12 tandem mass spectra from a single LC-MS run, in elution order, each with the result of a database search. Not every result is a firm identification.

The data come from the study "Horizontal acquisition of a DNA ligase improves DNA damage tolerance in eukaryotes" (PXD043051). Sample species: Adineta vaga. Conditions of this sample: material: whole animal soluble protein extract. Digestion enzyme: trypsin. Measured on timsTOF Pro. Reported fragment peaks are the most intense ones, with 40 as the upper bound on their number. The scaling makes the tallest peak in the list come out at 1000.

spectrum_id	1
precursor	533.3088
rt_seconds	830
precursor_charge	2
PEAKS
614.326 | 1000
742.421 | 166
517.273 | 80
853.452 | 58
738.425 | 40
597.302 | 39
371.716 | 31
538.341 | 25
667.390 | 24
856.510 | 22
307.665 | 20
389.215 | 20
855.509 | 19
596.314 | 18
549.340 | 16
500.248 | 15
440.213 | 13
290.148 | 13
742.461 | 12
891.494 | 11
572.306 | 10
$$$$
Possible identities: {"[-18.0106]-EVIKPQVDR": 0.75}
Fragment ions:
- 290.15: y2
- 307.67: y5++
- 371.72: y6++
- 389.22: y3
- 440.21: internal-PQVD
- 500.25: y4-NH3
- 517.27: y4
- 549.34: b5
- 596.31: y5-H2O
- 597.30: y5-NH3
- 614.33: y5
- 742.42: y6
- 855.51: y7
- 891.49: b8

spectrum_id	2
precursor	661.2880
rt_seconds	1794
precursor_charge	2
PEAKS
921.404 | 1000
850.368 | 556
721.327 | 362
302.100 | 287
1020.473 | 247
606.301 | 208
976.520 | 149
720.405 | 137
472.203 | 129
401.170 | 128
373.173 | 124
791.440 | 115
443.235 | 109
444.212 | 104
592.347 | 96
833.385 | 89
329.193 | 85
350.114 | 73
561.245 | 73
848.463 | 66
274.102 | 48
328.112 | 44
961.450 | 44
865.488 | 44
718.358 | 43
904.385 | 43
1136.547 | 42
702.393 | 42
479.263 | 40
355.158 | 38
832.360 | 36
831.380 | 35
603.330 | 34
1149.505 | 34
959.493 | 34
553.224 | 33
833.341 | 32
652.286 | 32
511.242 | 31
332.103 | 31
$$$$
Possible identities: {"N[+0.9840]GEVAEDYNGPR": 0.98}
Bonds covered: 8 of 11
Fragment ions:
- 274.10: a3
- 302.10: b3
- 329.19: y3
- 373.17: a4
- 401.17: b4
- 443.24: y4
- 472.20: b5
- 606.30: y5
- 652.29: precursor-H2O++
- 721.33: y6
- 832.36: y7-H2O
- 833.34: y7-NH3
- 850.37: y7
- 904.39: y8-NH3
- 921.40: y8
- 1020.47: y9
- 1149.51: y10

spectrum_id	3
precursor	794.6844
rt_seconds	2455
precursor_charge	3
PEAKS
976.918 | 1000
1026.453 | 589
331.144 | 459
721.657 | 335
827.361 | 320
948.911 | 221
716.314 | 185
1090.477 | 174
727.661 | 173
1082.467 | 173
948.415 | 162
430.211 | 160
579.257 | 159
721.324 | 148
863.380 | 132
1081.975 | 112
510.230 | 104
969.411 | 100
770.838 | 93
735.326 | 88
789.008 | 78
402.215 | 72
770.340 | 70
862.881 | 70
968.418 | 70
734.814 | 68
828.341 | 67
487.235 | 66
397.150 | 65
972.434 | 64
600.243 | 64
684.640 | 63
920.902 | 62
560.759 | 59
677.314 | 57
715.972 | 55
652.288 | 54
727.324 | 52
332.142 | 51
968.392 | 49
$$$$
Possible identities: unidentified

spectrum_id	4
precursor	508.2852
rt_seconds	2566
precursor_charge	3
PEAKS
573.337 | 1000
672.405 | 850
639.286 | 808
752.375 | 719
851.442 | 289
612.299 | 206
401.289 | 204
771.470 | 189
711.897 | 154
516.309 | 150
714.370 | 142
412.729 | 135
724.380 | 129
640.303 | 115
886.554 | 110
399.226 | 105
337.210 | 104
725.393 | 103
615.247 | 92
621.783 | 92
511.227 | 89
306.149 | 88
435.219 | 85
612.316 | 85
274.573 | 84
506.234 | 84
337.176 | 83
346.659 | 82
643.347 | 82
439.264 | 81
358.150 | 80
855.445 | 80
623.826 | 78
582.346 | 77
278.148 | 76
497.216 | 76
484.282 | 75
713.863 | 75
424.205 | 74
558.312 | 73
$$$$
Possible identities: {"TYGT[-18.0106]PHIVVGDLLR": 0.20, "T[-18.0106]YGTPHIVVGDLLR": 0.20}
Fragment ions (best match):
- 399.23: internal-GDLL
- 401.29: y3
- 516.31: y4
- 573.34: y5
- 639.29: b6
- 672.41: y6
- 724.38: a7
- 752.38: b7
- 771.47: y7
- 851.44: b8

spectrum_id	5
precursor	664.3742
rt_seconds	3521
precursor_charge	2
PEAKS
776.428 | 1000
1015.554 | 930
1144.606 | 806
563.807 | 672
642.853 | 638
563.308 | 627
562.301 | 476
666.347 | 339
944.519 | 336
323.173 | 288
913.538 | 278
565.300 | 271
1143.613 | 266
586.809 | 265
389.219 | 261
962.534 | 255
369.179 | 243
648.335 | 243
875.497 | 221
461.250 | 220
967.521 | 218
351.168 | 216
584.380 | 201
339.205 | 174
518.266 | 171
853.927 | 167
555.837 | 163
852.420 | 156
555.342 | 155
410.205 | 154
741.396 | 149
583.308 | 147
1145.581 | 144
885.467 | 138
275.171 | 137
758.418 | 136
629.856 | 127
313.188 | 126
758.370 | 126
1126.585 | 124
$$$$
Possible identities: {"ALQAS[-18.0106]VLTTWAGK": 0.85}
Bonds covered: 8 of 12
Fragment ions:
- 275.17: y3
- 313.19: b3
- 323.17: y6-H2O++
- 461.25: y4
- 562.30: y5
- 563.31: y11-H2O++
- 563.81: y11-H2O++ isotope
- 758.42: y7-H2O
- 776.43: y7
- 875.50: y8
- 944.52: y9
- 1015.55: y10
- 1126.59: y11-NH3
- 1143.61: y11

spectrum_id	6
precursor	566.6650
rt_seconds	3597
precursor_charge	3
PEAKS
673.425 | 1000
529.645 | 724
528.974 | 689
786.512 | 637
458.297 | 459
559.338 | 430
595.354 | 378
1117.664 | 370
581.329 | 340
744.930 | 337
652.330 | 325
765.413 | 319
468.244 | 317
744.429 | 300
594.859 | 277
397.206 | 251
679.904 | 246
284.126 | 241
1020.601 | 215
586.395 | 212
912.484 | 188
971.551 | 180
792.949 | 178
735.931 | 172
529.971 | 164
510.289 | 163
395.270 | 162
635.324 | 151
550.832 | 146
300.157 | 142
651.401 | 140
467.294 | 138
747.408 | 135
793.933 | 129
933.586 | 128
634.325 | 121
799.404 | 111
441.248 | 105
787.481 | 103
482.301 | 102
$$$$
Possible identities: unknown

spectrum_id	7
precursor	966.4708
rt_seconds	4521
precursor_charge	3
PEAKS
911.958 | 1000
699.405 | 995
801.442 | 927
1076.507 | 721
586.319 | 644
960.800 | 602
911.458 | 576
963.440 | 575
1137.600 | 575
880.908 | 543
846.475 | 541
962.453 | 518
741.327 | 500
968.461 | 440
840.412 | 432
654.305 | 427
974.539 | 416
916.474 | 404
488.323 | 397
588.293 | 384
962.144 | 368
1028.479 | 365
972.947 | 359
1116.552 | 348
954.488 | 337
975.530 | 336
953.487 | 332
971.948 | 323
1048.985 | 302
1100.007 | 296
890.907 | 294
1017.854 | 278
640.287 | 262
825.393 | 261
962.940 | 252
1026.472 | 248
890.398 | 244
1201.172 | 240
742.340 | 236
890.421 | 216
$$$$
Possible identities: {"FTPHHGSLSDIDINNMYLVTC[+57.0215]GFTR with an M+2 precursor": 0.85}
Bonds covered: 6 of 24
Fragment ions:
- 640.29: y5
- 654.31: b12++
- 741.33: y6
- 840.41: y7
- 890.40: b16++
- 890.91: b16++ isotope
- 953.49: y8
- 954.49: y8 isotope
- 962.94: b17-H2O++
- 963.44: b17-NH3++
- 971.95: b17++
- 1028.48: b18++
- 1116.55: y9

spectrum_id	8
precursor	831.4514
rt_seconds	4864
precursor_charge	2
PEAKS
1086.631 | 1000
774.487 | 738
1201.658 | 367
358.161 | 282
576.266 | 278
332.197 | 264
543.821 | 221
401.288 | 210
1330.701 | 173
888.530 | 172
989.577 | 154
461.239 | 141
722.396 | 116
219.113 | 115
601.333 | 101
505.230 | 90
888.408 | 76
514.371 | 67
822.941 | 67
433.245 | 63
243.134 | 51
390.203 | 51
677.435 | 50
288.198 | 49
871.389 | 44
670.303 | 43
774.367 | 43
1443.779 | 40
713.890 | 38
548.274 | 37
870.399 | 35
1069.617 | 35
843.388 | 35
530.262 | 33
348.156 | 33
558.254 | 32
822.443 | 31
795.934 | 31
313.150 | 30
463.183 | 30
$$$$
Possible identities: none found

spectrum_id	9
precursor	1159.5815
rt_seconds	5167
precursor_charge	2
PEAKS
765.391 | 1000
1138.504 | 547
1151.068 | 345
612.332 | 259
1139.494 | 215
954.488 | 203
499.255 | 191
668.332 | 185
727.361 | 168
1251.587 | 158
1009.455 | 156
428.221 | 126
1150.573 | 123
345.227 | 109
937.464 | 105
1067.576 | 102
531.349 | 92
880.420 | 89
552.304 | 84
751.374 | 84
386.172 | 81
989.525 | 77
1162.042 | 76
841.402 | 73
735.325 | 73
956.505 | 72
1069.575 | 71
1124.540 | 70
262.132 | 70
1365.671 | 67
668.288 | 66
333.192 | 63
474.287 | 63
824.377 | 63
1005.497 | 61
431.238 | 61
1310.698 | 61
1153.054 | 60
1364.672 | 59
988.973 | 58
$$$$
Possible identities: {"AINEALN[+0.9840]NLLIEEEDYQGLR": 0.95}
Bonds covered: 12 of 19
Fragment ions:
- 345.23: y3
- 428.22: b4
- 499.26: b5
- 612.33: b6
- 727.36: b7
- 751.37: y6
- 824.38: b8-NH3
- 841.40: b8
- 880.42: y7
- 937.46: b9-NH3
- 954.49: b9
- 1009.46: y8
- 1067.58: b10
- 1138.50: y9
- 1150.57: precursor-H2O++
- 1151.07: precursor-NH3++
- 1251.59: y10
- 1364.67: y11
- 1365.67: y11 isotope

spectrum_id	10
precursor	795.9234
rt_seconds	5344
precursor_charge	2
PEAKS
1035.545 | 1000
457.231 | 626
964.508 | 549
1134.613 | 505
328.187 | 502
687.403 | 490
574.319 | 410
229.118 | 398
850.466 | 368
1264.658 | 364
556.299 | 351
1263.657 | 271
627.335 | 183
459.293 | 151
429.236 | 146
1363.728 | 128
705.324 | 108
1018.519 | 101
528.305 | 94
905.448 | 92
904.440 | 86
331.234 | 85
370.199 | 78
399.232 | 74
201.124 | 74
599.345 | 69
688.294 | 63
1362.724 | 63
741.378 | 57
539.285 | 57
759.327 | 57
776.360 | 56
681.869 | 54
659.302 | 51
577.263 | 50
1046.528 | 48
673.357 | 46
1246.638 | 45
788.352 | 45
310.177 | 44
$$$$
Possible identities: unidentified

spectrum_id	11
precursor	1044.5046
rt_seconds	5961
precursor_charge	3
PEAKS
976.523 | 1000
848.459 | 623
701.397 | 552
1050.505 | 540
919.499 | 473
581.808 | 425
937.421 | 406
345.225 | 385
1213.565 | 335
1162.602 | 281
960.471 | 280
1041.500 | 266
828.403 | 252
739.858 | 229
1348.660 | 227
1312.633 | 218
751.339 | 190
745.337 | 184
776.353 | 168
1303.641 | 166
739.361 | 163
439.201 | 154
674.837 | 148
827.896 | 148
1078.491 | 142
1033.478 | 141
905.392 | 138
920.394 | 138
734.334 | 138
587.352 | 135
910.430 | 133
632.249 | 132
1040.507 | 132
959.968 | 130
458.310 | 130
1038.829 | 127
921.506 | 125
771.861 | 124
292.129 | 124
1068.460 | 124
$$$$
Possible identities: no confident match

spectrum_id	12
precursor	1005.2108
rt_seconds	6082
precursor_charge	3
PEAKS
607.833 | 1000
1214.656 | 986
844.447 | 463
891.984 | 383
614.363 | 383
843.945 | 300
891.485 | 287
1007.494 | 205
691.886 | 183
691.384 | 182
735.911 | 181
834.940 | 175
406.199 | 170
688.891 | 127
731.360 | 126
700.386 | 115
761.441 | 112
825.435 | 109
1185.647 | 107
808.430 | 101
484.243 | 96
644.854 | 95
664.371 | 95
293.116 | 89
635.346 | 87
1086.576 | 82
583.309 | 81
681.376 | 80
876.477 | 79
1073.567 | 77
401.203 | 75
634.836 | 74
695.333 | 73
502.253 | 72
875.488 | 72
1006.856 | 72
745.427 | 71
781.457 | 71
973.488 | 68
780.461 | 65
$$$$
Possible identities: {"YELPLDIEIATLADTIPIEN[+0.9840]FPKQIR": 0.30, "YELPLDIEIATLADTIPIENFPKQIR with an M+1 precursor": 0.15, "YELPLDIEIATLADTIPIENFPKQ[+0.9840]IR": 0.10}
Fragment ions (best match):
- 293.12: b2
- 406.20: b3
- 731.36: b6
- 844.45: b7
- 973.49: b8
- 1086.58: b9